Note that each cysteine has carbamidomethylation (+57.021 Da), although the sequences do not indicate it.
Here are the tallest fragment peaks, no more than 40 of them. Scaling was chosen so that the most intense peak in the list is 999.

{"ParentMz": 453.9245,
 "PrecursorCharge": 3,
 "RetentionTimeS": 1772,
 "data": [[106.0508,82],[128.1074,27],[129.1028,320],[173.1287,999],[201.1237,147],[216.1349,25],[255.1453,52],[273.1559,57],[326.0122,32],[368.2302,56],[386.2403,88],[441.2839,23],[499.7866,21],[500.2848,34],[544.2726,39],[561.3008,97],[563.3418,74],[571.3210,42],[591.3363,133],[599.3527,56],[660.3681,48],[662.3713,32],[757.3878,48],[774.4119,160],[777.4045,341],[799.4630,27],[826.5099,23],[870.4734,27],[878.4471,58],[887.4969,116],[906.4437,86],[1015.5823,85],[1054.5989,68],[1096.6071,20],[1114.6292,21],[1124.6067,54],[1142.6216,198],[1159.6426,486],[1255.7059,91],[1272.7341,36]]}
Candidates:
#1 SLGSKINVKVGGNS, firm, 99%
Modifications: none
Calculated monoisotopic mass: 1358.7518 Da
Matched intensity: 68%
Order not shown by the fragments: G3-S4, K9-N13
Peak assignments: 106.05 -> y_1+ +S, 561.30 -> y_6+, 660.37 -> y_7+ +V, 774.41 -> y_8+ +N, 887.50 -> y_9+ +I, 1015.58 -> y_10+ +K, 1159.64 -> y_12+ +GS, 1272.73 -> y_13+ +L, 201.12 -> b_2+ +SL, 799.46 -> b_8+, 544.27 -> y_6-NH3+, 757.39 -> y_8-NH3+, 870.47 -> y_9-NH3+, 499.79 -> y_10-NH3++, 1142.62 -> y_12-NH3+, 571.32 -> y_12-H2O++, 1255.71 -> y_13-NH3+, 173.13 -> a_2+, 216.13 -> SK internal, 255.15 -> GSK-H2O internal, 273.16 -> GSK internal, 386.24 -> LGSK internal, 441.28 -> NVKV internal

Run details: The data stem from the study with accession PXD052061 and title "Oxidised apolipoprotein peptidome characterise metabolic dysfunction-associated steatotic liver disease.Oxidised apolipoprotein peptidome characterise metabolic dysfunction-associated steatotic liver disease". This one is from Homo sapiens. Data were acquired on peptides that had not been treated with a protease. Instrument for these spectra: Q Exactive.